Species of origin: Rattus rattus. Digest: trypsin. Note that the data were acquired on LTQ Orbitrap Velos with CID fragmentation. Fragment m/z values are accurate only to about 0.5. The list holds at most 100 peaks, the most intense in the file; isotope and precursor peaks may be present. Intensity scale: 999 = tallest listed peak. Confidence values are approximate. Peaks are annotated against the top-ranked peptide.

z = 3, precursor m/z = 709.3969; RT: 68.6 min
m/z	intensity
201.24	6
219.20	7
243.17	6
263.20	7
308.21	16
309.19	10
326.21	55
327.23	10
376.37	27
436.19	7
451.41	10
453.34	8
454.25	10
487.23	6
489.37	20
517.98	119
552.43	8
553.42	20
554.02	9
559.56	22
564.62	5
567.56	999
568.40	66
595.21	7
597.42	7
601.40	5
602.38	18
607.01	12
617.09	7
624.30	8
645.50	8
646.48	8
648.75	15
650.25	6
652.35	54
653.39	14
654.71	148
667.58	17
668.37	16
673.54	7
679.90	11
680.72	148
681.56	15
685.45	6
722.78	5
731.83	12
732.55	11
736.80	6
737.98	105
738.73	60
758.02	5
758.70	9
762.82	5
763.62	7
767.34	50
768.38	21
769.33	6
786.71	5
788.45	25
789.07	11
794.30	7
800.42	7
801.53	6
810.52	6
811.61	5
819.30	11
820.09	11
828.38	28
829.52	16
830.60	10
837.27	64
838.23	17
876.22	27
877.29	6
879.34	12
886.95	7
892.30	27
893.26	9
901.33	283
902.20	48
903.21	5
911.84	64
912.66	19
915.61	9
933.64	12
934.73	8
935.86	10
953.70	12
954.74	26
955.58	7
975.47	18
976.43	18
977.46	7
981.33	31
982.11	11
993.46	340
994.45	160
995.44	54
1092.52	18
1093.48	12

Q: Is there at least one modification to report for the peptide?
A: Yes; an iTRAQ 8-plex tag on the N-terminus, an iTRAQ 8-plex tag on K4 and carbamidomethylation on C12.

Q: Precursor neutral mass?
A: 2125.169 Da [(m/z − 1.00728) × 3].

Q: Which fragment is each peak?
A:
326.21  y2
376.37  b1
517.98  b4^2
567.56  b5^2
652.35  y5
653.39  y5 M+1
680.72  b7^2
737.98  b8^2
767.34  y6
768.38  y6 M+1
837.27  b10^2
876.22  y12^2
892.30  b11-18^2
901.33  b11^2
981.33  b12^2
993.46  y8
994.45  y8 M+1

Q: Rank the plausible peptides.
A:
* [iTRAQ8plex]-AILK[iTRAQ8plex]VPEDPTQC[Carbamidomethyl]F (confident, 99%)

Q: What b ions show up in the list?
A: b1, b4, b5, b7, b8, b10, b11 and b12.

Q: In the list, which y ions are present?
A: y2, y5, y6, y8 and y12.

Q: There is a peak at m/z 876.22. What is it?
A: The m/z 876.22 peak is y12^2, meaning the last 12 residues (ILKVPEDPTQCF), charge 2+.